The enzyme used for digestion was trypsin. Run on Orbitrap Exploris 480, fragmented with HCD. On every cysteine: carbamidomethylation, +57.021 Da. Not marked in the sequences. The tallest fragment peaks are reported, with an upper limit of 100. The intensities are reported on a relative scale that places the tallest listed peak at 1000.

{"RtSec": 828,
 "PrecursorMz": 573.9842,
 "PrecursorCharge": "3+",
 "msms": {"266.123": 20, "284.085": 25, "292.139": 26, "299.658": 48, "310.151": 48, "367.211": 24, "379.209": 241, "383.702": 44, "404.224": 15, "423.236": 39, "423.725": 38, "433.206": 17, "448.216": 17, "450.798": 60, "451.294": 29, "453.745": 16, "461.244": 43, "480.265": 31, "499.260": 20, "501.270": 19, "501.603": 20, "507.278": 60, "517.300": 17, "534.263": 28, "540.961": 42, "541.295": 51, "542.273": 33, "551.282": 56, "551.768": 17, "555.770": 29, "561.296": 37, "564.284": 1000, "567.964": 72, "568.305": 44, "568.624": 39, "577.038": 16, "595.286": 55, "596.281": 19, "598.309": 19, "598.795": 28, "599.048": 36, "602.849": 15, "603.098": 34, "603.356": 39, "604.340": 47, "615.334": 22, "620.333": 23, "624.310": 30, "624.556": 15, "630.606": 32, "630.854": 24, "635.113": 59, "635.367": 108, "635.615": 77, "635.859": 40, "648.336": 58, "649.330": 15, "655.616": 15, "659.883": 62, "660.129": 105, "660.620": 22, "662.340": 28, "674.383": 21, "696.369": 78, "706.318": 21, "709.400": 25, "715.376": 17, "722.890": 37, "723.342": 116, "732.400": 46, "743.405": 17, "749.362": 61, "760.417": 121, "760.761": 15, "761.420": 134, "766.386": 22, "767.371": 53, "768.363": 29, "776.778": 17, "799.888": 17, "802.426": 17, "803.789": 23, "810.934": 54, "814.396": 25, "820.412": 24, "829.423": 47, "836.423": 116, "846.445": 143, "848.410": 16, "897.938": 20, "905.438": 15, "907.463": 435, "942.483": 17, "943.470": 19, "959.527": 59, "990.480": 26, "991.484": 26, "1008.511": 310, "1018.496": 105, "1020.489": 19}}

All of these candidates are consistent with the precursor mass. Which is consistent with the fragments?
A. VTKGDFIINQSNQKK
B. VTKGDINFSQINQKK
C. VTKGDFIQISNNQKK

The answer is A.

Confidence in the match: confident
Ion assignments:
423.725 → y7^2
480.265 → y8^2
501.270 → b5
507.278 → y13^3
540.961 → y14^3
541.295 → y14^3 13C
568.305 → precursor-17^3
604.340 → y5
648.336 → b6
696.369 → y12^2
715.376 → y6-17
732.400 → y6
743.405 → b7-18
760.417 → y13^2
761.420 → b7
802.426 → y14-17^2
810.934 → y14^2
829.423 → y7-17
846.445 → y7
959.527 → y8